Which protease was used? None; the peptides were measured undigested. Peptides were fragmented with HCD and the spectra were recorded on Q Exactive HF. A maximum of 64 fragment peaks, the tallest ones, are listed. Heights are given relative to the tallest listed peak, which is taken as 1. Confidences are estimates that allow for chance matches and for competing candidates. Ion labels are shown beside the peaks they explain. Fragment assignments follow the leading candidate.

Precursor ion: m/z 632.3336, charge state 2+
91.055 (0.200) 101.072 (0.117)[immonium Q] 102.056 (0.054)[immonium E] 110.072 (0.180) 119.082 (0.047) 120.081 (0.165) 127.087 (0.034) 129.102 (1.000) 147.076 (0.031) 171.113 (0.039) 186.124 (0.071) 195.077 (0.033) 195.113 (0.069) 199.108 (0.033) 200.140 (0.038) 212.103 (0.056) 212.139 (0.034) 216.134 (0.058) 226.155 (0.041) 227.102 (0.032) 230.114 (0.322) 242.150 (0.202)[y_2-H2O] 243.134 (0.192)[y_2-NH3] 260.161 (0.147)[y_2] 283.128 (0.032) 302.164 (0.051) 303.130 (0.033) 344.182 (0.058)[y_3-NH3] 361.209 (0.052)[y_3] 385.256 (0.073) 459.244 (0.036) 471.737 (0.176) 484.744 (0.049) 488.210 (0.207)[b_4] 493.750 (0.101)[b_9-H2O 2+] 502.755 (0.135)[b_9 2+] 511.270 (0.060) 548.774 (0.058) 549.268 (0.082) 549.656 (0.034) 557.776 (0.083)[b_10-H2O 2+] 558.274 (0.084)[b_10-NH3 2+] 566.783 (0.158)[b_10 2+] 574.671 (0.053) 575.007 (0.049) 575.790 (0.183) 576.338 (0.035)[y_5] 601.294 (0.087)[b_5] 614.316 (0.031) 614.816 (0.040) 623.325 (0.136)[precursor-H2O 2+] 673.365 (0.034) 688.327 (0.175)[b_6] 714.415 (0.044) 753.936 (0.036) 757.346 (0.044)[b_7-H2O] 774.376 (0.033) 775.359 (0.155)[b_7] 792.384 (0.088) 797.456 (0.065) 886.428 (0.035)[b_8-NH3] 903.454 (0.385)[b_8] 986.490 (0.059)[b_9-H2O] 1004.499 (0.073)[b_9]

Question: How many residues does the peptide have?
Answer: Residue count: 11.

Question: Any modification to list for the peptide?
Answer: No.

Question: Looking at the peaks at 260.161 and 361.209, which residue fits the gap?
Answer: Difference 101.048, in line with threonine (T) (residue mass 101.048).

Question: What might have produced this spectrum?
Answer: RESDLSSKTQL 0.99

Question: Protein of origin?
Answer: Kinectin (KTN1, Q86UP2), residues 952 to 962.